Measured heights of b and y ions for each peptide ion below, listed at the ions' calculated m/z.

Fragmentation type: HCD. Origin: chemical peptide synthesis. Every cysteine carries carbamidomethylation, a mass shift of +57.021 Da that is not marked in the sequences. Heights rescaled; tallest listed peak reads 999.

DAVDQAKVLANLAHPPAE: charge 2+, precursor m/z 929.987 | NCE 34
148.06 43 y1
187.07 154 b2
219.10 48 y2
286.14 99 b3
316.15 363 y3
401.17 58 b4
413.20 999 y4
529.23 39 b5
550.26 60 y5
600.26 64 b6
827.43 68 b8
919.46 17 y9
940.51 17 b9

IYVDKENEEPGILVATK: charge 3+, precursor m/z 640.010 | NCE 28
147.11 40 y1
248.16 57 y2
277.15 463 b2
319.20 98 y3
376.22 41 b3
399.76 857 y8++
418.27 88 y4
491.25 20 b4
496.24 56 b8++
531.35 144 y5
560.76 76 b9++
637.80 12 b11++
644.43 39 y6
694.34 16 b12++
701.46 166 y7
714.39 85 y13++
748.39 26 b6
771.90 219 y14++
798.51 999 y8
821.44 936 y15++
862.43 30 b7
902.97 250 y16++
927.55 75 y9
991.47 96 b8
1056.59 23 y10
1120.52 139 b9
1170.64 29 y11
1274.59 14 b11
1299.68 34 y12

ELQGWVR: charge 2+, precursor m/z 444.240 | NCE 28
175.12 221 y1
243.13 72 b2
259.15 5 y4++
274.19 313 y2
323.18 80 y5++
371.19 19 b3
379.72 31 y6++
460.27 131 y3
517.29 999 y4
645.35 556 y5
758.43 19 y6

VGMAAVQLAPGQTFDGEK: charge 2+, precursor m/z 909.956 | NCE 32
147.11 36 y1
157.10 14 b2
276.16 6 y2
288.14 94 b3
333.18 101 y3
359.17 105 b4
430.21 336 b5
448.20 89 y4
489.73 12 y9++
529.28 88 b6
595.27 102 y5
657.34 63 b7
696.32 126 y6
770.42 48 b8
824.38 29 y7
841.46 26 b9
881.40 87 y8
978.45 999 y9
1049.49 408 y10
1162.57 177 y11
1290.63 116 y12
1371.71 4 b14
1389.70 87 y13
1460.74 35 y14
1531.78 11 y15

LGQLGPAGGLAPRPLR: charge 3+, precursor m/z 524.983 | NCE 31
171.11 43 b2
175.12 40 y1
288.20 3 y2
299.17 205 b3
319.71 4 y5++
355.23 9 y6++
385.26 16 y3
411.77 5 y7++
412.26 21 b4
440.28 13 y8++
468.79 75 y9++
504.31 40 y10++
552.84 466 y11++
581.35 999 y12++
637.89 425 y13++
643.37 3 b14++
701.92 24 y14++
730.43 161 y15++
751.41 3 b9
879.55 4 y8
936.57 4 y9

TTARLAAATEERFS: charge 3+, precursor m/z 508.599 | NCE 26
106.05 121 y1
203.10 414 b2
215.62 12 b4++
253.12 38 y2
272.17 33 b5++
307.68 201 b6++
334.16 41 y5++
343.20 348 b7++
378.72 220 b8++
384.68 576 y6++
409.22 140 y3
420.20 60 y7++
429.25 167 b9++
430.24 59 b4
455.72 13 y8++
493.77 20 b10++
538.26 859 y4
543.32 63 b5
614.36 313 b6
625.83 37 y11++
636.34 105 b12++
661.35 999 y12++
667.30 981 y5
685.40 743 b7
709.87 95 b13++
711.87 253 y13++
756.44 689 b8
768.35 794 y6
839.39 185 y7
857.48 103 b9
910.43 94 y8
986.53 11 b10

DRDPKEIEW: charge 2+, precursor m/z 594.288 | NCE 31
205.10 341 y1
272.14 99 b2
306.66 39 b5++
334.14 144 y2
371.18 205 b6++
387.16 999 b3
427.72 248 b7++
447.22 31 y3
484.22 76 b4
492.24 539 b8++
536.77 182 y8++
576.27 24 y4
612.31 283 b5
704.36 14 y5
741.35 585 b6
801.41 241 y6
854.44 469 b7
916.44 11 y7
983.48 285 b8

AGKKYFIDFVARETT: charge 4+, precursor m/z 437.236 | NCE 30
120.07 192 y1
129.07 25 b2
221.11 16 y2
257.16 15 b3
289.15 4 y5++
338.68 10 y6++
348.20 31 b6++
385.26 24 b4
404.74 62 b7++
462.25 348 b8++
466.26 16 b12+++
506.26 155 y4
509.28 32 b13+++
535.79 213 b9++
542.96 14 b14+++
548.32 34 b5
577.29 999 y5
585.32 15 b10++
676.36 70 y6
695.39 108 b6
763.41 24 b13++
808.47 106 b7
923.50 77 b8
1070.57 19 b9

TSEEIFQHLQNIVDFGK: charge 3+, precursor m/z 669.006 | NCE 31
147.11 191 y1
189.09 908 b2
204.13 540 y2
283.15 7 y5++
318.13 166 b3
351.20 999 y3
447.17 302 b4
460.75 8 y8++
466.23 648 y4
486.72 15 b8++
517.29 7 y9++
560.26 55 b5
565.30 466 y5
585.82 621 y10++
607.30 7 b10++
649.85 123 y11++
664.32 23 b11++
678.38 134 y6
720.86 12 b12++
723.38 714 y12++
770.39 7 b13++
779.92 491 y13++
792.43 289 y7
844.44 406 y14++
901.44 14 b15++
908.97 413 y15++
920.48 266 y8
952.48 179 y16++
972.44 17 b8
1033.57 296 y9
1085.53 15 b9
1170.63 295 y10
1213.58 13 b10
1298.69 51 y11
1327.63 7 b11
1445.75 41 y12
1558.84 6 y13

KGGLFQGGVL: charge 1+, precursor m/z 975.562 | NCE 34
132.10 12 y1
186.12 82 b2
231.17 23 y2
243.15 145 b3
345.21 36 y4
356.23 563 b4
473.27 167 y5
503.30 839 b5
620.34 147 y6
631.36 741 b6
688.38 396 b7
733.42 48 y7
745.40 441 b8
790.45 18 y8
844.47 999 b9
847.47 59 y9

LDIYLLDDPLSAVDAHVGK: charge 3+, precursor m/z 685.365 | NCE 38
147.11 169 y1
204.13 275 y2
229.12 999 b2
303.20 241 y3
342.20 757 b3
440.26 419 y4
505.27 421 b4
511.30 400 y5
547.30 230 y11++
618.35 179 b5
626.33 454 y6
662.33 51 y13++
718.87 52 y14++
725.39 310 y7
731.43 36 b6
775.41 37 y15++
796.43 339 y8
883.46 909 y9
961.49 85 b8
996.55 186 y10
1093.60 521 y11
1208.63 121 y12
1323.65 152 y13
1436.74 76 y14

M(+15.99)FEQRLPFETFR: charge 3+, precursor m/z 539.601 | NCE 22
175.12 12 y1
295.11 184 b2
322.19 16 y2
354.66 156 b5++
398.70 295 y6++
411.20 318 b6++
423.24 92 y3
424.15 89 b3
455.25 15 y7++
459.73 72 b7++
533.30 189 y8++
552.28 182 y4
597.32 458 y9++
648.31 8 b10++
661.85 999 y10++
699.35 156 y5
708.31 47 b5
735.38 304 y11++
796.40 452 y6
821.40 118 b6
909.48 12 y7

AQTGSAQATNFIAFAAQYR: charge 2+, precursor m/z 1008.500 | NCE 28
175.12 153 y1
200.10 387 b2
301.15 131 b3
338.18 225 y2
358.17 47 b4
445.20 194 b5
466.24 252 y3
516.24 149 b6
537.28 478 y4
608.32 557 y5
644.30 193 b7
715.34 164 b8
755.38 553 y6
816.38 64 b9
826.42 999 y7
858.43 60 y16++
939.50 433 y8
1077.50 84 b11
1086.57 270 y9
1200.62 358 y10
1261.62 63 b13
1301.66 664 y11
1372.70 698 y12
1500.76 352 y13
1571.80 139 y14
1658.83 74 y15
1715.85 72 y16